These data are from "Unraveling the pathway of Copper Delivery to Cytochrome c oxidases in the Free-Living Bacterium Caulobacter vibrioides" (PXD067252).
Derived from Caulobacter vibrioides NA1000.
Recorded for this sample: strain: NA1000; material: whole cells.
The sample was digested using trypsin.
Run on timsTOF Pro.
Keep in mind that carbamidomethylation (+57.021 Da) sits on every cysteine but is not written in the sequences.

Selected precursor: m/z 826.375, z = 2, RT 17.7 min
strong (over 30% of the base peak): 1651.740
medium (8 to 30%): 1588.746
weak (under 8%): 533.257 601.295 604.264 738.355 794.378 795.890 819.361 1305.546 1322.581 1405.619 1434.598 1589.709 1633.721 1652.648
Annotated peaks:
ion	m/z
y5	533.257
y11	1322.581
b5	601.295
b6	738.355
b11	1305.546
b12	1434.598
precursor-CH4SO(2+)	794.378
precursor	1651.740
Candidate peptides:
1) TLDRDHFM(ox)SADEAK (confidence 0.90)
Monoisotopic mass: 1650.7308 Da | Backbone bonds with an ion: 6 of 13 | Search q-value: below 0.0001 | Source protein: ATP-dependent Clp protease proteolytic subunit (clpP, B8GX16)